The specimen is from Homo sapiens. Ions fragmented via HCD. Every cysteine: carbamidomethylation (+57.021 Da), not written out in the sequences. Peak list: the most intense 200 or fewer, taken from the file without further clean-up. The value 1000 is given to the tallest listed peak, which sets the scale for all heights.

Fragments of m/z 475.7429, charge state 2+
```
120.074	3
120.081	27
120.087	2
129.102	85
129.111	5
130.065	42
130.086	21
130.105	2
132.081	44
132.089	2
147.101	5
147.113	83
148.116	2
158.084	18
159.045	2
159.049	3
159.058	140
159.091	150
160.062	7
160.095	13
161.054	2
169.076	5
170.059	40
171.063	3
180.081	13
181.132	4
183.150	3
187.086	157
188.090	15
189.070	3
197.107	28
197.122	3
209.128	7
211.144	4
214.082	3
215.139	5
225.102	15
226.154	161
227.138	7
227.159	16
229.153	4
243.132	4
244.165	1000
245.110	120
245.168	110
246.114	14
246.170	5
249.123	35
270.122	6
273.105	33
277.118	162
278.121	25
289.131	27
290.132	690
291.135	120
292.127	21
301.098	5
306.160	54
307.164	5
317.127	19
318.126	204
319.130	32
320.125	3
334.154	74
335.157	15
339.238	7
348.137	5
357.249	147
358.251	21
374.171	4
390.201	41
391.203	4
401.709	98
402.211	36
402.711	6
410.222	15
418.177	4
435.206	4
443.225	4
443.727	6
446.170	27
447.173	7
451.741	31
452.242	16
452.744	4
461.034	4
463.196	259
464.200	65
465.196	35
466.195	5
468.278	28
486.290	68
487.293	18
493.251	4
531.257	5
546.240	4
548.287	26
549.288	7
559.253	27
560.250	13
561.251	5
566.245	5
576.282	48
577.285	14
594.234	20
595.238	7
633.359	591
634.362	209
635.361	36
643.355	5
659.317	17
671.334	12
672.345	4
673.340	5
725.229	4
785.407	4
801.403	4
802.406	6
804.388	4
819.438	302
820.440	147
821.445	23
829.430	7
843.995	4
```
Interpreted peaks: 244.17 (y2); 290.13 (a2); 633.36 (y5); 819.44 (y6); 463.20 (int(WFE)); 634.36 (y5 isotope); 318.13 (b2); 277.12 (int(FE)); 226.15 (y2-H2O); 159.09 (W immonium); 357.25 (y3); 820.44 (y6 isotope); 291.14 (a2 isotope); 245.17 (y2 isotope); 401.71 (y6-NH3++); 129.10 (y1-H2O); 147.11 (y1); 334.15 (int(WF)); 486.29 (y4); 464.20 (int(WFE) isotope); 306.16 (int(WF-CO)); 576.28 (int(WFEI)); 390.20 (int(FEI)); 402.21 (y6-NH3++ isotope); 635.36 (y5 2nd isotope); 249.12 (int(FE-CO)); 465.20 (b3); 319.13 (b2 isotope); 468.28 (y4-H2O); 120.08 (F immonium); 278.12 (int(FE) isotope); 821.45 (y6 2nd isotope); 130.09 (y1-NH3); 358.25 (y3 isotope); 594.23 (b4); 487.29 (y4 isotope); 227.16 (y2-H2O isotope); 335.16 (int(WF) isotope); 410.22 (y6++); 577.29 (int(WFEI) isotope); 160.10 (W immonium isotope); 339.24 (y3-H2O); 227.14 (y2-NH3); 595.24 (b4 isotope); 402.71 (y6-NH3++ 2nd isotope); 802.41 (y6-NH3); 215.14 (int(EI-CO)); 246.17 (y2 2nd isotope); 566.25 (a4); 466.20 (b3 isotope); 307.16 (int(WF-CO) isotope); 243.13 (int(EI)); 211.14 (int(IP)); 391.20 (int(FEI) isotope); 183.15 (int(IP-CO)); 148.12 (y1 isotope)
Ranked matches:
* MWFEIPK | 0.99
Chemical formula: C47H67N9O10S
Calculated mass: 949.4732 Da
Precursor mass error: -2.0 ppm
Intensity explained: 83%
Protein's organism: Homo sapiens
Residues whose order the peaks leave open: none